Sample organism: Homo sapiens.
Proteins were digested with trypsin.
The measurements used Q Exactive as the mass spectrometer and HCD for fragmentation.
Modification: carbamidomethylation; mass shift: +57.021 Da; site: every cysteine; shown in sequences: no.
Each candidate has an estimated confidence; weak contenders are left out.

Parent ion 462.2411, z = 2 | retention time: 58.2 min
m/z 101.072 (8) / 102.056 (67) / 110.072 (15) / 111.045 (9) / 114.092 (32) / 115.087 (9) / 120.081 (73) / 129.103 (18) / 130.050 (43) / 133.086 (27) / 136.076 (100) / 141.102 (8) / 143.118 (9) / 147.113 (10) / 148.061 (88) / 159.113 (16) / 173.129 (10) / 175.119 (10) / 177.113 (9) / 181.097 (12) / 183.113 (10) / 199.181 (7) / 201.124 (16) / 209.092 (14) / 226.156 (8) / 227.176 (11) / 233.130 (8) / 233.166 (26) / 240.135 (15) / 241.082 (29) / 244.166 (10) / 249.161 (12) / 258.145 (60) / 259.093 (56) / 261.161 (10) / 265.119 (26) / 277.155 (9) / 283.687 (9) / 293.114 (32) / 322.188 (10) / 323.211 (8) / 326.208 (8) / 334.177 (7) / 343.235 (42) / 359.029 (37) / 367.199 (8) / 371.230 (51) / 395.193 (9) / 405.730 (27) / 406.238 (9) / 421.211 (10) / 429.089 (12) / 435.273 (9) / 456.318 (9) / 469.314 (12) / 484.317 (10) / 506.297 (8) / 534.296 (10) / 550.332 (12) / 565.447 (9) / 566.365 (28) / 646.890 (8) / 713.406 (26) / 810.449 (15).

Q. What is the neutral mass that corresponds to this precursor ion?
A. 922.468 Da, obtained as 2 × (m/z − 1.00728).

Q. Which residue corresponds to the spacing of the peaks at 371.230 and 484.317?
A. Gap: 113.087 | Match: leucine or isoleucine (L/I) | Residue mass: 113.084

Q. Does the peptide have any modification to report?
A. No modifications to list.

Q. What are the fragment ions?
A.
148.061	y1
201.124	b2
258.145	b3
371.230	b4
484.317	b5
130.050	y1-18
259.093	y2-18
183.113	b2-18
240.135	b3-18
173.129	a2
343.235	a4
456.318	a5
102.056	immonium E
136.076	immonium Y

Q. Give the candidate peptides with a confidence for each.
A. ISGLIYEE (98%)

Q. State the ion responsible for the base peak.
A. m/z: 136.076 | Ion: immonium Y | Description: the immonium ion of tyrosine

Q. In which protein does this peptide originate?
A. Histone H4 (H4C1, P62805), residues 47 to 54.

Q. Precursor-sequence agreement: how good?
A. Calc. m/z 462.2397, error +3.1 ppm.

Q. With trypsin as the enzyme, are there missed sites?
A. None present.